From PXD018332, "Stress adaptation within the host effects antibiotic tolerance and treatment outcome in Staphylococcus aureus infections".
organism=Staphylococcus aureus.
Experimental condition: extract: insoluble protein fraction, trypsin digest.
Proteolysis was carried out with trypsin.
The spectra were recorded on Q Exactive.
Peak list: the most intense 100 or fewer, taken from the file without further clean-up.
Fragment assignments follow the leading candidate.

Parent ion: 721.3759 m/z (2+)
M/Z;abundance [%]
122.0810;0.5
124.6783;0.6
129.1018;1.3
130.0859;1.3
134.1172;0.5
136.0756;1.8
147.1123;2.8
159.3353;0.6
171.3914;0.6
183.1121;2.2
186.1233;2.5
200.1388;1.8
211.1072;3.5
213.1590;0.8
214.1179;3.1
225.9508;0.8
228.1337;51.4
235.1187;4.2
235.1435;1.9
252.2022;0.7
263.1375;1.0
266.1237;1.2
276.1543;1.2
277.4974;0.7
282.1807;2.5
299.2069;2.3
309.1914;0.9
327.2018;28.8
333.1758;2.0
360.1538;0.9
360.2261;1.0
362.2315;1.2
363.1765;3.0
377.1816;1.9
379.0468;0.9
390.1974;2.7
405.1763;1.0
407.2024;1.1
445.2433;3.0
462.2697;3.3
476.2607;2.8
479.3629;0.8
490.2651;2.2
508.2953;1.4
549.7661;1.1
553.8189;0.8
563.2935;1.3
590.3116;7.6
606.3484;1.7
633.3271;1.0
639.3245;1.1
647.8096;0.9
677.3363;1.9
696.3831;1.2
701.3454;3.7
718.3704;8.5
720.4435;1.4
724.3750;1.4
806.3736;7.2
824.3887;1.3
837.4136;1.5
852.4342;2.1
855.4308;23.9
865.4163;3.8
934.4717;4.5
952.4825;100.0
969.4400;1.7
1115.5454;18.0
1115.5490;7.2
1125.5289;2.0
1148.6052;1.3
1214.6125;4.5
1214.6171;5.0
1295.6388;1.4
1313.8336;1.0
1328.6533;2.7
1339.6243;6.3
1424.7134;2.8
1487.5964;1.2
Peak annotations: 129.1018 is y1-H2O | 130.0859 is y1-NH3 | 136.0756 is imm. Y | 147.1123 is y1 | 186.1233 is int(NV-CO) | 200.1388 is a2 | 211.1072 is b2-NH3 | 214.1179 is int(NV) | 228.1337 is b2 | 235.1187 is int(PH) | 235.1435 is int(VY-CO) | 263.1375 is int(VY) | 266.1237 is int(HQ) | 276.1543 is y2 | 299.2069 is a3 | 309.1914 is b3-H2O | 327.2018 is b3 | 333.1758 is y3 | 363.1765 is int(PHQ) | 377.1816 is int(NVY) | 390.1974 is y4 | 462.2697 is a4 | 476.2607 is int(PHQL) | 490.2651 is b4 | 549.7661 is y10-NH3 2+ | 563.2935 is int(PHQLS) | 590.3116 is y6 | 696.3831 is a6 | 701.3454 is y7-NH3 | 718.3704 is y7 | 724.3750 is b6 | 837.4136 is y8-H2O | 852.4342 is b7 | 855.4308 is y8 | 934.4717 is y9-H2O | 952.4825 is y9 | 1115.5490 is y10 | 1214.6171 is y11 | 1295.6388 is b12 | 1328.6533 is y12
Leading candidate: LNVYPHQLSGGEK [0.99]
Chemical formula: C64H100N18O20
Monoisotopic mass: 1440.7361 Da
Protein match: Putative hemin import ATP-binding protein HrtA (hrtA, Q99RR8)
Residues: 135-147
Organism: Staphylococcus aureus
Measured neutral mass: 1440.737 Da